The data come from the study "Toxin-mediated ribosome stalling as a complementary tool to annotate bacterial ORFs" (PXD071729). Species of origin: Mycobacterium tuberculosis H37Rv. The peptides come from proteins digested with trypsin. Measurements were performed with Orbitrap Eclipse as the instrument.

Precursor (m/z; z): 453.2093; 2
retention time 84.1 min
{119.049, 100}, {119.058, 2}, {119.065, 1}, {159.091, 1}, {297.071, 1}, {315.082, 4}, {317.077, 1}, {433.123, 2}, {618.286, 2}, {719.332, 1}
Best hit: WTAEENR
P(correct): 90%
Modifications: none
Elemental formula: C38H56N12O14
Calculated mass: 904.4039 Da
Precursor error: +0.2 ppm
Explained intensity: 4%
Cleavages seen: 2 of 6
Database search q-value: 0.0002
Protein's organism: Mycobacterium tuberculosis
Observed mass: 904.404 Da
Peak labels: 159.091: imm. W; 618.286: y5; 719.332: y6